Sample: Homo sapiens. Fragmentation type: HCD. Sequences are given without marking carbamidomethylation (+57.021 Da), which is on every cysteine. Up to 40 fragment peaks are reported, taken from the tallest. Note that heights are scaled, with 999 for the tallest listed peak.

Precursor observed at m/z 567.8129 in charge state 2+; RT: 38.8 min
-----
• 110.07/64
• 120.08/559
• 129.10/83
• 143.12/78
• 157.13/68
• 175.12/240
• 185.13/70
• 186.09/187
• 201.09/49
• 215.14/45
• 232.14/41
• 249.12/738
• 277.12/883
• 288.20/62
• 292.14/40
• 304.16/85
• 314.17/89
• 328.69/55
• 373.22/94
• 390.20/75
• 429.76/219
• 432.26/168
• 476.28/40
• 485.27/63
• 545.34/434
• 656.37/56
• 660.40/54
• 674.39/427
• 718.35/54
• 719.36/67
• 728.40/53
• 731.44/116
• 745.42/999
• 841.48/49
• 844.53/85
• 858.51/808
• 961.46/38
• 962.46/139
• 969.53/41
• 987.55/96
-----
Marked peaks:
y1	175.12
y2	304.16
y3	432.26
y4	545.34
y5	674.39
y6	745.42
y6++	373.22
y7	858.51
y7++	429.76
y8	987.55
b2	277.12
b3	390.20
y5-H2O	656.37
y5-H2O++	328.69
y6-NH3	728.40
y7-NH3	841.48
y8-H2O++	485.27
a2	249.12
internal IA-CO	157.13
internal IA	185.13
internal AE	201.09
internal EIA	314.17
F immonium	120.08
Match: FEIAELKER [99%]
PTMs: none
Chemical formula: C51H83N13O16
Precursor mass error: +2.8 ppm
Intensity explained: 84%
Protein: YEATS domain-containing protein 4 (YEATS4, O95619)
Organism: Homo sapiens
Neutral mass: 1133.611 Da